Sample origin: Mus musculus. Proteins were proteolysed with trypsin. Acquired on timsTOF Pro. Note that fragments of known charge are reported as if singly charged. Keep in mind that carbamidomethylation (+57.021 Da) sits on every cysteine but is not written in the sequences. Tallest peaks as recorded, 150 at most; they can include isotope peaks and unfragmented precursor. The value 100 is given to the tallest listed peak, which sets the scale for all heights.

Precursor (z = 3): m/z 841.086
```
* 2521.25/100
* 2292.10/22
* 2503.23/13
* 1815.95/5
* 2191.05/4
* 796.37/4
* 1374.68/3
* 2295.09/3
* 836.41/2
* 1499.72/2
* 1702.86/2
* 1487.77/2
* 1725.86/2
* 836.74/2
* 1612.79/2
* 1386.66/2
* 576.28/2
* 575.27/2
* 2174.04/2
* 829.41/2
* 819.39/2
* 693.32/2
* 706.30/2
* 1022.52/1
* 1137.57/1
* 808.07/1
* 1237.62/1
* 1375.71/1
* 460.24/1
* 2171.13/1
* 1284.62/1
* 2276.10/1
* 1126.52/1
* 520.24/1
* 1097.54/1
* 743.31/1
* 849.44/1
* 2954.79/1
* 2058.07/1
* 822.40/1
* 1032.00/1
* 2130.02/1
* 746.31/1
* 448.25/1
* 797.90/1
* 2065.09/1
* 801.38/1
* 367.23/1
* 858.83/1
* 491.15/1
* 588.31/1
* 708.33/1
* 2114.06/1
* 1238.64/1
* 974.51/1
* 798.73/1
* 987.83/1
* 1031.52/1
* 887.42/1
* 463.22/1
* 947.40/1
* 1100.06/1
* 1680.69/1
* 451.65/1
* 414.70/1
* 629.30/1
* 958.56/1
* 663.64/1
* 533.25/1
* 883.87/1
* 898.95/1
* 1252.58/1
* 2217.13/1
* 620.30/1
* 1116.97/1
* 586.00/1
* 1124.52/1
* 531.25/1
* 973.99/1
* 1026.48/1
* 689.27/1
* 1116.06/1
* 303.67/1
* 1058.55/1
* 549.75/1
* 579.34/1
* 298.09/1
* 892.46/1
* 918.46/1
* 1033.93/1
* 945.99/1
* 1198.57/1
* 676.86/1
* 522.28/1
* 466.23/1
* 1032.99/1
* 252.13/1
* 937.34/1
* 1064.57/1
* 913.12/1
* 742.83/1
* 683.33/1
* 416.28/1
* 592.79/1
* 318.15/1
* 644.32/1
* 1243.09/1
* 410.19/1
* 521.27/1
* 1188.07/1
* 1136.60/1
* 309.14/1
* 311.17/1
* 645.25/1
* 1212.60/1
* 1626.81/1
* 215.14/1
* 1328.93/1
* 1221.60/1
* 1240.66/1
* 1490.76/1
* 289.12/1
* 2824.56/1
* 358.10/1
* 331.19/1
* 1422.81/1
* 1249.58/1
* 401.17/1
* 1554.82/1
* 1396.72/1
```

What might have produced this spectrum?
TKTEDMISQLHTNLLGSMLTCK (confidence 0.99)

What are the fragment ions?
ion	m/z
y4	521.27
y7	796.37
y9	1022.52
y11	1237.62
y12	1374.68
y13	1487.77
y15	1702.86
y16	1815.95
y17++	973.99
y18++	1031.52
y19	2191.05
y20	2292.10
b3	331.19
b4	460.24
b5	575.27
b6	706.30
b7	819.39
b11	1284.62
b13	1499.72
b14	1612.79
b15	1725.86
b19	2114.06
b21++	1188.07
y4-H2O++	252.13
y5-NH3++	318.15
y19-NH3	2174.04
b6-NH3	689.27
b7-H2O	801.38
b14-H2O++	797.90
precursor	2521.25